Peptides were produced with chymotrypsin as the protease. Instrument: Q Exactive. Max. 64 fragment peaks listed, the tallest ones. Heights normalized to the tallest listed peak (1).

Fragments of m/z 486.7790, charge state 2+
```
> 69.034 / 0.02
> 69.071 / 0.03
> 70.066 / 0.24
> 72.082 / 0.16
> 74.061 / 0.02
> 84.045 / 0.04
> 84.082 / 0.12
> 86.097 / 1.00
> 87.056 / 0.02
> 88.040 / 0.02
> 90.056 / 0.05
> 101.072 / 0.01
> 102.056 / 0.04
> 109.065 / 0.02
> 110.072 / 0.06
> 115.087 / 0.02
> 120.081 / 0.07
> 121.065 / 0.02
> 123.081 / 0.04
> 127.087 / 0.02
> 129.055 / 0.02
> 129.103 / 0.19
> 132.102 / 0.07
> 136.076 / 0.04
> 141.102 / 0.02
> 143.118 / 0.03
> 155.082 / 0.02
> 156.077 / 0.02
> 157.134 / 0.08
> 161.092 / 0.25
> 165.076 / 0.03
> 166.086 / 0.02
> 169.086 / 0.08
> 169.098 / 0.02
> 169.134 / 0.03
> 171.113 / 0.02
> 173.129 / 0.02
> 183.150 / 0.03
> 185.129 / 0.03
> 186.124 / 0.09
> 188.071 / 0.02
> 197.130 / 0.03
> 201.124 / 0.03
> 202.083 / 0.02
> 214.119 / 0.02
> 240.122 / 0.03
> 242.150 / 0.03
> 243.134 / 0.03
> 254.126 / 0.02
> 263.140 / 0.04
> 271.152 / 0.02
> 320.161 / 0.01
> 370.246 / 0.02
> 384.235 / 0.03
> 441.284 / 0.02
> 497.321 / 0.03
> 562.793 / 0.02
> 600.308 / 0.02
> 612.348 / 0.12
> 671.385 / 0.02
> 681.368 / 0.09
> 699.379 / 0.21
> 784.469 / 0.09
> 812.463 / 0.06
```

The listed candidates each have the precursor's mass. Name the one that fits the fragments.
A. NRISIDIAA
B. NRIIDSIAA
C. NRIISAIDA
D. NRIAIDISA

B.

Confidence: 99%
Peak assignments: 86.097 = imm L/I, 87.056 = a1+, 88.040 = imm D, 90.056 = y1+, 157.134 = internal IA-CO, 161.092 = y2+, 173.129 = internal SI-CO, 185.129 = internal IA, 201.124 = internal SI, 254.126 = b2-NH3+, 271.152 = b2+, 384.235 = b3+, 497.321 = b4+, 612.348 = b5+, 671.385 = a6+, 681.368 = b6-H2O+, 699.379 = b6+, 784.469 = a7+, 812.463 = b7+